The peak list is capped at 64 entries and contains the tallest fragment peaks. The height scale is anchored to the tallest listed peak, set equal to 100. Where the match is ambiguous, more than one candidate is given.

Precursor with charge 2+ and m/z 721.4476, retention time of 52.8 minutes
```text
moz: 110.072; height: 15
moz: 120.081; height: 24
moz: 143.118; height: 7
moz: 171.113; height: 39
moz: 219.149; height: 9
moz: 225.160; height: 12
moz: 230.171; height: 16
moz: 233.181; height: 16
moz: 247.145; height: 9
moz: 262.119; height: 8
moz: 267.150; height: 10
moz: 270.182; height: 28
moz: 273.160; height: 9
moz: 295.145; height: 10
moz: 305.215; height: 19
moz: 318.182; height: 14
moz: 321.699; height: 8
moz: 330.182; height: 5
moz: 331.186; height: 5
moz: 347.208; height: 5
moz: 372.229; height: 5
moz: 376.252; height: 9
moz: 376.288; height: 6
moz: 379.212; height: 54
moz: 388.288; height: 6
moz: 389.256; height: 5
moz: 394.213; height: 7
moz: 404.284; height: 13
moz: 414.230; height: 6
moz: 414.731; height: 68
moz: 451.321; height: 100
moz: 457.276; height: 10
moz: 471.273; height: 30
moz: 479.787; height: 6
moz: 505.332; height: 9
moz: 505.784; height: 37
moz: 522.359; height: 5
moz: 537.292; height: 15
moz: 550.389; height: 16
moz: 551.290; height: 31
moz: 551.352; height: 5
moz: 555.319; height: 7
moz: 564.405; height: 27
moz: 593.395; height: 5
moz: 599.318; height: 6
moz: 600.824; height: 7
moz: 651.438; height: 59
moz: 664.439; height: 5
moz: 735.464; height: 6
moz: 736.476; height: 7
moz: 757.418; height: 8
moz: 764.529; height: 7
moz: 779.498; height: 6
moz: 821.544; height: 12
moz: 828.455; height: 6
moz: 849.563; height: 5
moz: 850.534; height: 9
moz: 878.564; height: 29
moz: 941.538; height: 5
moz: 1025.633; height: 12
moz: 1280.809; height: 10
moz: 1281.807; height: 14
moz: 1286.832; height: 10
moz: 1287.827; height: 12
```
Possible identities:
#1 VAVFFGGLSIK[+304.2071]	high
PTMs: a TMTpro tag on K11 | Monoisotopic mass: 1440.8665 Da | Precursor mass error: +9.8 ppm | Intensity explained: 40% | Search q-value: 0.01 | Species: Homo sapiens | Neutral mass: 1440.881 Da | Order not shown by the fragments: V1-A2
Fragment annotation:
120.081 → imm F
143.118 → a2+
171.113 → b2+
262.119 → internal FGG
270.182 → b3+
305.215 → cleaved tag
318.182 → internal AVF
394.213 → internal VFF
451.321 → y1+
564.405 → y2+
651.438 → y3+
764.529 → y4+
821.544 → y5+
878.564 → y6+
1025.633 → y7+

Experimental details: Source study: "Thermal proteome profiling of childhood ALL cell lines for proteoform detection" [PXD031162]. The sample was prepared from Homo sapiens. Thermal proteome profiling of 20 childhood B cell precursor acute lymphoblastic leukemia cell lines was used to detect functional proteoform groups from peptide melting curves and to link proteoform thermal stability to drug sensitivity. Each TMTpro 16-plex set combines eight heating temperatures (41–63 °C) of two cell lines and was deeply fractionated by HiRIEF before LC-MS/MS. Experimental condition: material: cells; health: childhood B cell precursor acute lymphoblastic leukemia; extract: soluble protein after heat treatment; fraction: 56. enzyme=trypsin. Which instrument and fragmentation? Q Exactive HF and HCD.